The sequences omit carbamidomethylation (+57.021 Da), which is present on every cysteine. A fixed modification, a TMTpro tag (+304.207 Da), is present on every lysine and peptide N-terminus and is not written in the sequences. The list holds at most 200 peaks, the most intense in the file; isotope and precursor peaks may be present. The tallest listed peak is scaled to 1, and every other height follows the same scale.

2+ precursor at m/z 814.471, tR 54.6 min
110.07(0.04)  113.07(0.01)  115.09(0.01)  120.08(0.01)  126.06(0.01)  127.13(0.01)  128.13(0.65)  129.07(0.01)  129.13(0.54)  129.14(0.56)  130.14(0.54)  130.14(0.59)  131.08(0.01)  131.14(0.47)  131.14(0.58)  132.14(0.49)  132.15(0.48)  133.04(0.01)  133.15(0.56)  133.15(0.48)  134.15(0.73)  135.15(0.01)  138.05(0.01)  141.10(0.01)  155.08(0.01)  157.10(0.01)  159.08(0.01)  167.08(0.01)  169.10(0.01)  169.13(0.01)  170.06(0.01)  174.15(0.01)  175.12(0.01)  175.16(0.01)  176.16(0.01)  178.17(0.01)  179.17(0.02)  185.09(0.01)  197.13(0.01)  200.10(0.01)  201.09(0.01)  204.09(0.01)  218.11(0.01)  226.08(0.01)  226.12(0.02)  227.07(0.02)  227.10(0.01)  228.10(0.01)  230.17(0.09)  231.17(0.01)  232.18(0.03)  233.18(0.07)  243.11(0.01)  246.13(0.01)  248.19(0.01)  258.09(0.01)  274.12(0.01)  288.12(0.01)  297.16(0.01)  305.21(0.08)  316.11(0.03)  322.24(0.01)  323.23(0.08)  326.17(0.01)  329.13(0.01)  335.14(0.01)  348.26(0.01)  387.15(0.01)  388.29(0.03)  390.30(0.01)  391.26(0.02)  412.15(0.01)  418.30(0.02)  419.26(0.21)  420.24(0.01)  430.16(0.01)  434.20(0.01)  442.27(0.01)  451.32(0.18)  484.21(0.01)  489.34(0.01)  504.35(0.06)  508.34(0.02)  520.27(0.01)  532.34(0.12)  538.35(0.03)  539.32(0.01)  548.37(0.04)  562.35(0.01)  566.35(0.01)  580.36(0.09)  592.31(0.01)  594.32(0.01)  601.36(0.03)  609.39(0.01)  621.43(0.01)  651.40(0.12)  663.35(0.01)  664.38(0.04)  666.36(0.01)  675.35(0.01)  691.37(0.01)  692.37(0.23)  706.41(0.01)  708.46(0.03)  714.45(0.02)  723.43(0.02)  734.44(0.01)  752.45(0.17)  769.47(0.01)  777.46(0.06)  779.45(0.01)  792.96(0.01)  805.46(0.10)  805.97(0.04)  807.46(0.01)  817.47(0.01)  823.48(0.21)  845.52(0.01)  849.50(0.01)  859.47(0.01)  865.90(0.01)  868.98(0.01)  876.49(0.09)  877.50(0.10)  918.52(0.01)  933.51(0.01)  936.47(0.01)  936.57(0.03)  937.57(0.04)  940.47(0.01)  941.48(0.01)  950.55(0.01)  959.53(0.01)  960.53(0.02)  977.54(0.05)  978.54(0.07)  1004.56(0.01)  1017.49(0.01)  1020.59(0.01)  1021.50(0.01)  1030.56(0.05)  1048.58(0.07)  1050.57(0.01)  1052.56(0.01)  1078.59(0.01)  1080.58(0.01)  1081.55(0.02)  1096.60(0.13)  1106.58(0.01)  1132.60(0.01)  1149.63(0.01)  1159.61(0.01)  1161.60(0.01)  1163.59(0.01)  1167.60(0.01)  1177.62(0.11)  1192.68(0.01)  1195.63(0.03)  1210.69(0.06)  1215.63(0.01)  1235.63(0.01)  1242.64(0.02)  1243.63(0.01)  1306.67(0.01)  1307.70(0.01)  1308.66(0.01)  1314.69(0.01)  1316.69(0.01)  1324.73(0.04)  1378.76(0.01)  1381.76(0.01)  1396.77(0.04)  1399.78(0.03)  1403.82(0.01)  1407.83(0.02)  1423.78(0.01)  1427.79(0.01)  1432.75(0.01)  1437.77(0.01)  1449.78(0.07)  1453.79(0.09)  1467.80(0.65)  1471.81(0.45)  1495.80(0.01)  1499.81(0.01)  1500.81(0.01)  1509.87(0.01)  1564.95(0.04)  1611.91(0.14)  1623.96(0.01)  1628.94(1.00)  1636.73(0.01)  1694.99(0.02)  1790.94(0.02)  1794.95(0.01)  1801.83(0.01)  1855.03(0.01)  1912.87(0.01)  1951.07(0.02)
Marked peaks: reporter ion (127.13), reporter ion (128.13), reporter ion (129.13), reporter ion (129.14), reporter ion (130.14), reporter ion (130.14), reporter ion (131.14), reporter ion (131.14), reporter ion (132.14), reporter ion (132.15), C(cam) immonium (133.04), reporter ion (133.15), reporter ion (133.15), reporter ion (134.15), reporter ion (135.15), whole tag (305.21), a1 (391.26), b1 (419.26), y1 (451.32), a2 (504.35), b2 (532.34), y2-18 (562.35), y2 (580.36), y3 (651.40), a3 (664.38), b3-17 (675.35), b3 (692.37), y4-18 (734.44), y4 (752.45), a4 (777.46), b4 (805.46), y5 (823.48), b5-17 (859.47), b5 (876.49), y6 (936.57), b6-18 (959.53), b6 (977.54), a7 (1020.59), b7-18 (1030.56), b7 (1048.58), y7-18 (1078.59), y7 (1096.60), a8 (1149.63), b8-18 (1159.61), b8 (1177.62)
Sequence: NICIATAEK
How sure: confident
PTMs: only the fixed ones; Chemical formula: C58[13C]14H124N14[15N]4O21S; Share of listed intensity explained: 66%; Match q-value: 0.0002; Protein match: Metabotropic glutamate receptor 3 (Grm3, P31422); Taxon: Rattus norvegicus; Stretches of unproven order: none

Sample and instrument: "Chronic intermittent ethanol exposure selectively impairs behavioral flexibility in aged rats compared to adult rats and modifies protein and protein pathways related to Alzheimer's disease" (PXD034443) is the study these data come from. The sample was sourced from Rattus norvegicus. Sample details: material: hippocampus; time: aged (70 weeks old at start); tmt mix: ethanol gavage and water gavage rats; fraction: 7. Peptides were produced with trypsin as the protease. What were the spectra measured on? Q Exactive HF.